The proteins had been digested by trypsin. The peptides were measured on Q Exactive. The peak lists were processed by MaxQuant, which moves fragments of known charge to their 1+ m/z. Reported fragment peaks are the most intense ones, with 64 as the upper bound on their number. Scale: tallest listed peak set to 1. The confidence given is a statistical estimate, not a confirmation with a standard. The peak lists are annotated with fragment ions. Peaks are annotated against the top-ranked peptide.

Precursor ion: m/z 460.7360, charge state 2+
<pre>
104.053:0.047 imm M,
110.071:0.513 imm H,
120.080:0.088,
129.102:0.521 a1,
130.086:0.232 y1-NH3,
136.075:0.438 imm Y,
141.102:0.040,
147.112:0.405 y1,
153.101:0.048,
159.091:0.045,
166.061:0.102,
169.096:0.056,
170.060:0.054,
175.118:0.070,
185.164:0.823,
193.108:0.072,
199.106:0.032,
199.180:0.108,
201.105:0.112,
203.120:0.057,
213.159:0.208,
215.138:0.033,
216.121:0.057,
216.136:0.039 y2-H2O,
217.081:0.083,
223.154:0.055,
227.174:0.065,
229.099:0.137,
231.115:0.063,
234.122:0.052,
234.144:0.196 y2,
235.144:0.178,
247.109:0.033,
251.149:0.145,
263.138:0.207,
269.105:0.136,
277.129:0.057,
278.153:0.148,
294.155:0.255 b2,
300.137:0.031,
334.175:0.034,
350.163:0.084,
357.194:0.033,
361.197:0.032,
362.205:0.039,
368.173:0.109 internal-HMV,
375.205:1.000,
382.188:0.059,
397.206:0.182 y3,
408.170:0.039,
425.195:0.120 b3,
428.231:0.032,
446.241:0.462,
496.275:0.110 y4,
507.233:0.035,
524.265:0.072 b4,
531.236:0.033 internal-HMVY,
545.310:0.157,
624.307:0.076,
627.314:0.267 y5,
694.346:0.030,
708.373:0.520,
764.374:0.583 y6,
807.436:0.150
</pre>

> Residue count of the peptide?
Peptide length = 7 residues.

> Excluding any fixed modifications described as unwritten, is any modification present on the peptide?
Yes. Present: carbamylation on the N-terminus.

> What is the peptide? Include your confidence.
[Carbamyl]-IHMVYSK - 85%

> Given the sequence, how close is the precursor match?
Taking 460.7366 as the calculated m/z, the error equals -1.2 ppm.

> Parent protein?
U1 small nuclear ribonucleoprotein 70 kDa (SNRNP70, P08621), residues 132 to 138.

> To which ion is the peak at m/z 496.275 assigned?
m/z 496.275 is y4: the last 4 residues (VYSK), charge 1+.

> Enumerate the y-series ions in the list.
y1, y2, y3, y4, y5 and y6.